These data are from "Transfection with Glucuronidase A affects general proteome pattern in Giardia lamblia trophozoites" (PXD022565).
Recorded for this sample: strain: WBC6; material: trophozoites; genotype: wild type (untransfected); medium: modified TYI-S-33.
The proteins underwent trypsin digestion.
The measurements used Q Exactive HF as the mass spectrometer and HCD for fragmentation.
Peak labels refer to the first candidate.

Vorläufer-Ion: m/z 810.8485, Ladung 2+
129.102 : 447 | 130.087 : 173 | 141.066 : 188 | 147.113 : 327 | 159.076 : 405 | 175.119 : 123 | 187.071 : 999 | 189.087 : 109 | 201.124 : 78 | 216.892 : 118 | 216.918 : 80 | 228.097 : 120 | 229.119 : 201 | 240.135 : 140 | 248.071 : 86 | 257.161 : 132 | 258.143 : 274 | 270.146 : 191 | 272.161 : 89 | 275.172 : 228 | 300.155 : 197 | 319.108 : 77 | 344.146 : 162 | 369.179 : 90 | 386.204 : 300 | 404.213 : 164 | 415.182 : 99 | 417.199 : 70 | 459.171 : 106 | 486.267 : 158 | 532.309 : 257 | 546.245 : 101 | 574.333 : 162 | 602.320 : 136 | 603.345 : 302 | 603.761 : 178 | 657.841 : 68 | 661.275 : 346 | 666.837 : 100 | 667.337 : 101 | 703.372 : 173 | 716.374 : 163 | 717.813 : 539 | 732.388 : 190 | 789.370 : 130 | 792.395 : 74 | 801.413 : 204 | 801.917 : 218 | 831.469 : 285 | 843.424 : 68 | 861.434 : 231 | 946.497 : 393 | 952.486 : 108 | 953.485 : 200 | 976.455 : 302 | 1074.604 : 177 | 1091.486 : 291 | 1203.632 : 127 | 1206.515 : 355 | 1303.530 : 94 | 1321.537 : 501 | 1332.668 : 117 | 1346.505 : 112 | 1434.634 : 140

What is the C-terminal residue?
K = lysine.

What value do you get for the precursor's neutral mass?
From (m/z − 1.00728) × 2 we get 1619.682 Da.

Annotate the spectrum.
y1 +K 147.11, y2 +Q 275.17, y3 +E 404.21, y4 +K 532.31, y5 +A 603.35, y6 +E 732.39, y7 +E 861.43, y8 +D 976.46, y9 +D 1091.49, y9++ 546.25, y10 +D 1206.52, y10++ 603.76, y11 +D 1321.54, y11++ 661.28, y12 +L 1434.63, y12++ 717.81, b2 +GE 187.07, b3 +L 300.16, b4 +D 415.18, y1-H2O 129.10, y1-NH3 130.09, y2-H2O 257.16, y2-NH3 258.14, y3-H2O 386.20, y7-H2O 843.42, y11-H2O 1303.53, a2 159.08, a3 272.16, internal-LD-CO 201.12, internal-LD 229.12, internal-LDD 344.15, internal-LDDD 459.17

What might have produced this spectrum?
GELDDDDEEAKEQK (confidence 0.99)

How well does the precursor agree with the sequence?
With a calculated m/z of 810.8472, the error comes to +1.6 ppm.

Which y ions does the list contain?
y1, y2, y3, y4, y5, y6, y7, y8, y9, y10, y11 and y12.